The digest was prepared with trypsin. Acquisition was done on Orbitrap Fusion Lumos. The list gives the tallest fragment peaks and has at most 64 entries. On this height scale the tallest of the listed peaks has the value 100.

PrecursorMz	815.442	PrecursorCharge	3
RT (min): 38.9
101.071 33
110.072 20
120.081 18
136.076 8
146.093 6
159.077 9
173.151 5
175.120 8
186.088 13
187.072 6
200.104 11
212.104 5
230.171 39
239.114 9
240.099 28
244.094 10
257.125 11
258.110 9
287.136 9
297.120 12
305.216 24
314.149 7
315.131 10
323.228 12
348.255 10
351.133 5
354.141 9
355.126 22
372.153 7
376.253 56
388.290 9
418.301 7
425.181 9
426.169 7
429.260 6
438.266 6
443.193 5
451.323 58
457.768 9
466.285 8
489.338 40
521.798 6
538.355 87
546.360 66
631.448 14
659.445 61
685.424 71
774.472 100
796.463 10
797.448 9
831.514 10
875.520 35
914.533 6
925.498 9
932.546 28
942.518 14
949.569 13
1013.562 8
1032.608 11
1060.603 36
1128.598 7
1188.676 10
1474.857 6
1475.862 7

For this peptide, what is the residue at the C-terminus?
Lysine (K)

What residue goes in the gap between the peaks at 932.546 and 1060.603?
The gap amounts to 128.057; the matching residue is glutamine (Q) at residue mass 128.059.

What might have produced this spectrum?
{"[+304.2071]-ALGLDTGQQQDAQEFSK[+304.2071]": 0.99}

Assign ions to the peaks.
774.472	b5
538.355	y2
685.424	y3
546.360	b3
659.445	b4
451.323	y1
376.253	b1
489.338	b2
1060.603	b8
875.520	b6
101.071	Imm-Q
932.546	b7
240.099	int QE-H2O
305.216	tag ion
120.081	Imm-F
631.448	a4
942.518	y5
186.088	int GQ
257.125	int QQ
1032.608	a8
200.104	int AQ
796.463	y4-H2O
315.131	int QDA
244.094	int QD
348.255	a1
159.077	int TG
258.110	int QE
797.448	y4-NH3
925.498	y5-NH3
287.136	int TGQ
1013.562	y6
372.153	int QQD
1128.598	y7
314.149	int GQQ
914.533	b7-H2O
187.072	int DA
443.193	int QQDA

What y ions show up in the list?
y1, y2, y3, y5, y6 and y7.

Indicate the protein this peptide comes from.
Ubiquitin carboxyl-terminal hydrolase 48 (Usp48, Q3V0C5), residues 171 to 187.

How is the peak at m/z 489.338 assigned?
The identity of the m/z 489.338 peak is b2: the first 2 residues (AL), charge 1+.

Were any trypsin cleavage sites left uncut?
Missed sites: 0.